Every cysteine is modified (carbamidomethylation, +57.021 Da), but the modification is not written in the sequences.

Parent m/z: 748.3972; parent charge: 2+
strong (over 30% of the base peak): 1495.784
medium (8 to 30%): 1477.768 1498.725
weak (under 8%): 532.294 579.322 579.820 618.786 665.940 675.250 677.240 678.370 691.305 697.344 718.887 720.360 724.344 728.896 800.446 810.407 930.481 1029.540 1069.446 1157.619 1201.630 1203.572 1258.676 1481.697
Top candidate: HTVEVMIPEAEIK
Conf.: 90%
PTMs: none
Elemental formula: C66H110N16O21S
Precursor mass error: +3.1 ppm
Bond coverage: 3 of 12
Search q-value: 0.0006
Neutral mass: 1494.780 Da
Residues the ladder does not order: H1-V5, P8-K13
Peak assignments: 697.344 b6 | 810.407 b7 | 930.481 y8 | 1495.784 parent

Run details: Sample source (organism): Escherichia coli. Experimental condition: material: affinity-purified GFP-mCherry reporter protein; extract: trypsin and chymotrypsin digest. The digestion used trypsin. Data acquired on timsTOF Pro.